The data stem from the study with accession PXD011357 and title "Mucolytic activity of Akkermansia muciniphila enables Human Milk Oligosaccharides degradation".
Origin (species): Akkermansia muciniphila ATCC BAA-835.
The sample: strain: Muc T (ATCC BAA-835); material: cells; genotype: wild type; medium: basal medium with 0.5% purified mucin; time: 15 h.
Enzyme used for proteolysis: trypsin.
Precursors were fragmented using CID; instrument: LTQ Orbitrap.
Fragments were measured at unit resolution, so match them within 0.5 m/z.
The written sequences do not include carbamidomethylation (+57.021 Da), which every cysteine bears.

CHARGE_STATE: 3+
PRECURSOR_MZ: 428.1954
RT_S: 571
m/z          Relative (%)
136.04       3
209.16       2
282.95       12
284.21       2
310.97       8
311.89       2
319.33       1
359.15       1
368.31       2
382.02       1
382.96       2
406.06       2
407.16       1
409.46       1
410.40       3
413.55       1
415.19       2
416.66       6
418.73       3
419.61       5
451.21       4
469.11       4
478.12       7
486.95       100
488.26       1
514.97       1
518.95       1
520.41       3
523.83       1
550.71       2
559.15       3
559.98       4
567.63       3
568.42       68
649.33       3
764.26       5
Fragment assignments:
406.06 → y4
649.33 → y6
764.26 → y7
451.21 → y8^2
486.95 → y9^2
568.42 → y10^2
310.97 → b2
282.95 → a2
136.04 → immonium Y
Sequence: FYAHDENSTAK (near certain)
Modifications: none; Chemical formula: C56H79N15O20; Mass error: +1.4 ppm; Explained intensity: 76%; Backbone bonds with an ion: 6 of 10; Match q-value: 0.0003; Taxon: Akkermansia muciniphila; Neutral mass: 1281.564 Da